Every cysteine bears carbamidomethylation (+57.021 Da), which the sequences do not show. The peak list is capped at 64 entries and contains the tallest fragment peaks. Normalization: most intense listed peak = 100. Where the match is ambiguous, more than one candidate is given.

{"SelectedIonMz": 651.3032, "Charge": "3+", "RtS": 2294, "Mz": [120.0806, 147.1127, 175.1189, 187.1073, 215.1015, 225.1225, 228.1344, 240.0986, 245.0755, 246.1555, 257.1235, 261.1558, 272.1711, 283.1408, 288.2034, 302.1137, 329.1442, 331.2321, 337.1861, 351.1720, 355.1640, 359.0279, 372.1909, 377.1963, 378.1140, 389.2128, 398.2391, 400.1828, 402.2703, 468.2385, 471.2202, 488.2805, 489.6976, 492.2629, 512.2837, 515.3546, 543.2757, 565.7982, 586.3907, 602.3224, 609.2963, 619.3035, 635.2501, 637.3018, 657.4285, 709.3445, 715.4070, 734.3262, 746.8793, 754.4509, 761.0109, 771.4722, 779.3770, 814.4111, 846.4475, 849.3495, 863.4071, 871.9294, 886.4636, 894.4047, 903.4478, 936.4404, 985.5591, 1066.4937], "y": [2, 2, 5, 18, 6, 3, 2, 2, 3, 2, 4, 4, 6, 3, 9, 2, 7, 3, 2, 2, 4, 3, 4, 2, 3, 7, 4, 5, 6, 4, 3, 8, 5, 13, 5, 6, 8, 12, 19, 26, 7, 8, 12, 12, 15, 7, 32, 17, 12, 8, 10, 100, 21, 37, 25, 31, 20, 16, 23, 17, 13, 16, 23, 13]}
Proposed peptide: [+27.9949]-MSMKEVDEQMLNVQNK (confidence 0.65) / MS[+27.9949]MKEVDEQMLNVQNK (confidence 0.20)
The site of the modification is ambiguous.
Ion assignments (first sequence):
147.11,y1
261.16,y2
389.21,y3
488.28,y4
602.32,y5
715.41,y6
846.45,y7
378.11,b3
635.25,b5
734.33,b6
849.35,b7
489.70,b8^2
372.19,y3-17
543.28,y9-18^2
779.38,y13-17^2

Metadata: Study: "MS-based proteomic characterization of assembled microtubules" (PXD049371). This one is from Bos taurus. Recorded for this sample: material: purified brain tubulin; treatment: none (purified tubulin). The peptides come from proteins digested with trypsin. Instrument for these spectra: Q Exactive HF.